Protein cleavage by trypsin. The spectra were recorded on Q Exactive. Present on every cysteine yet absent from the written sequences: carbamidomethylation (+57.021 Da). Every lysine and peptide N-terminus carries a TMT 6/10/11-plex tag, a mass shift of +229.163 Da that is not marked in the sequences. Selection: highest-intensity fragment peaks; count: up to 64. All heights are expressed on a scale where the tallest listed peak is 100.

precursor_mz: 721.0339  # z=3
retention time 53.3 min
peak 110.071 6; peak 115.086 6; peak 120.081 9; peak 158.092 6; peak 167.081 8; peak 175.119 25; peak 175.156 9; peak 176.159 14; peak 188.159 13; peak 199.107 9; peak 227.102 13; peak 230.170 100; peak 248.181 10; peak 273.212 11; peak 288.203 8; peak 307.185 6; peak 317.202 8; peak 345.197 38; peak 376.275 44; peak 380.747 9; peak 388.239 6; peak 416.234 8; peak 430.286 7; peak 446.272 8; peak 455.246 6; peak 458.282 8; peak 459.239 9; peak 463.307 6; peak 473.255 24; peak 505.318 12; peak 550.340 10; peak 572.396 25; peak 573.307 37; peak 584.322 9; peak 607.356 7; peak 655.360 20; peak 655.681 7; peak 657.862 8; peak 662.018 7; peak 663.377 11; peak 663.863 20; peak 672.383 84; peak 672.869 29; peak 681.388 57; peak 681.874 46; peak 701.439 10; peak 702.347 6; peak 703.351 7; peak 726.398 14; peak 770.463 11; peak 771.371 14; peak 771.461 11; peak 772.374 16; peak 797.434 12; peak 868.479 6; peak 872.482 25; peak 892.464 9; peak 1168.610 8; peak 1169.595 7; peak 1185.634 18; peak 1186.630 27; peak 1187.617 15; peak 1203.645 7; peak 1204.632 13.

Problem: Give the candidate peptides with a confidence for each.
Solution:
* GEPAAAAAPEAGAS[Phospho]PVEK	very high, 99%

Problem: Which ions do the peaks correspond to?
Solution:
intact tag 230.170
y1 376.275
b5 655.360
b6 726.398
y2 505.318
b7 797.434
y5-98 770.463
y4 701.439
b4 584.322
b2 416.234
a2 388.239
b8 868.479

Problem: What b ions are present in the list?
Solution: b2, b4, b5, b6, b7 and b8.

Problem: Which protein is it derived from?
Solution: Myristoylated alanine-rich C-kinase substrate (MARCKS, P29966), residues 88 to 105.